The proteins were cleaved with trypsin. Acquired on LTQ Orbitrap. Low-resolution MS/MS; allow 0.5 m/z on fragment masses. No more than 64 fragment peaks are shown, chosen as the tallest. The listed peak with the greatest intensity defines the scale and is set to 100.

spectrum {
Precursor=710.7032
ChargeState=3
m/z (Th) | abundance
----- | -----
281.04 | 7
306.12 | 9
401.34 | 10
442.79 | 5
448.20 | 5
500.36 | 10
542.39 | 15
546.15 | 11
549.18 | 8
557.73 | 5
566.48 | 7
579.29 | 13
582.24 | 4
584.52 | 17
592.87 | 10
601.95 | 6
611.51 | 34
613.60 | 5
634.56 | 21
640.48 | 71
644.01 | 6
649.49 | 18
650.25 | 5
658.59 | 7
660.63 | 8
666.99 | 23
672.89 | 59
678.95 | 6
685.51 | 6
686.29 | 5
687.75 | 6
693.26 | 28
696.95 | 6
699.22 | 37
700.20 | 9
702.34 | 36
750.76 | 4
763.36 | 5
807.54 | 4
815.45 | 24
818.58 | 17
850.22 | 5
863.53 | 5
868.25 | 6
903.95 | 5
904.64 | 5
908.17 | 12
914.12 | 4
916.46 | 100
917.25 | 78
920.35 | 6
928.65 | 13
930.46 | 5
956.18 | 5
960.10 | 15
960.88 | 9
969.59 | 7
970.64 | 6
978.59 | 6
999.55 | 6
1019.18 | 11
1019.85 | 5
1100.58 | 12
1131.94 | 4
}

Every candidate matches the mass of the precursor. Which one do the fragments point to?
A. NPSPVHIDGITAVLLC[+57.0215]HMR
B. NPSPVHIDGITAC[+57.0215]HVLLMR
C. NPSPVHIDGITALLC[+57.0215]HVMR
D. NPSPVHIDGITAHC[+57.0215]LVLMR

C = NPSPVHIDGITALLC[+57.0215]HVMR. Totals of matched b and y ions: 16 for A, 16 for B, 20 for C and 16 for D.

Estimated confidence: 0.99
Explained peaks: 306.12: y2, 500.36: y8++ or y13+++, 542.39: y4, 546.15: y14+++, 566.48: b11++, 579.29: y15+++, 592.87: b12-H2O++, 601.95: b12++, 611.51: y16+++, 640.48: y17+++, 649.49: b13-H2O++, 658.59: b13++, 672.89: y18+++, 693.26: y12++, 702.34: y5, 815.45: y6, 818.58: y14++, 863.53: b16++, 916.46: y16++, 928.65: y7, 960.10: y17++, 978.59: b18++, 999.55: y8, 1100.58: y9